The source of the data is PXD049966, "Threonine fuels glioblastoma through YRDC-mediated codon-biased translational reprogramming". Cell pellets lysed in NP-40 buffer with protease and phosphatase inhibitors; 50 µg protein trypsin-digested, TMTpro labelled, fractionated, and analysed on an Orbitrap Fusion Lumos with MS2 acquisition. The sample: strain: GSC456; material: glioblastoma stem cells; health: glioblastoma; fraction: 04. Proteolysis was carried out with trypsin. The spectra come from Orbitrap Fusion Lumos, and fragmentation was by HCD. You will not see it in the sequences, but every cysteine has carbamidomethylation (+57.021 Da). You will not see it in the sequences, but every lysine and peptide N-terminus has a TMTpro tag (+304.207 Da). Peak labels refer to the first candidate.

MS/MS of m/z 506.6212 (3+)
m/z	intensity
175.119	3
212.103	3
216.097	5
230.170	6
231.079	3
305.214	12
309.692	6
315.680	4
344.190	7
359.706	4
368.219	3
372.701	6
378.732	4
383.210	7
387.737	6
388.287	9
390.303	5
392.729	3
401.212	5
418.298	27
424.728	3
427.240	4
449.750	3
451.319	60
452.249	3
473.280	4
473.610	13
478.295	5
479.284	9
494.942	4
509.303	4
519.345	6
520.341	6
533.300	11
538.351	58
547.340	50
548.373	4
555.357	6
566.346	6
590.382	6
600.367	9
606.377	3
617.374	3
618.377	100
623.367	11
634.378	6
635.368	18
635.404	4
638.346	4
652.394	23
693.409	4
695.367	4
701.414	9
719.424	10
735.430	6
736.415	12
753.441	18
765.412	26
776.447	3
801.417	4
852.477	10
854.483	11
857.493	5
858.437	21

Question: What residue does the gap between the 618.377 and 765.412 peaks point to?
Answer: The gap is 147.035, which matches methionine (M) with oxidation, residue mass 147.035.

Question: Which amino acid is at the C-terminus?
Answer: Lysine (K).

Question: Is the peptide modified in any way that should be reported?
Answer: Yes, it bears oxidation on M4.

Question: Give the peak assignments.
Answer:
216.097 internal TN
305.214 intact tag
368.219 y4-H2O++
390.303 a1
418.298 b1
451.319 y1
519.345 a2
520.341 y2-H2O
538.351 y2
547.340 b2
590.382 a3
600.367 b3-H2O
618.377 b3
634.378 y3-H2O
635.368 y3-NH3
652.394 y3
701.414 b4-CH4SO
735.430 y4-H2O
736.415 y4-NH3
753.441 y4
765.412 b4

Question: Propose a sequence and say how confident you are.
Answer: LEAM[+15.9949]TNSK
Chance of being right: 0.99
Could also be: none in contention

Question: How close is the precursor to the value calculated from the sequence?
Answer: Theoretical m/z = 506.6212, thus error = +0.1 ppm.

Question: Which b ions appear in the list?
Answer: b1, b2, b3 and b4.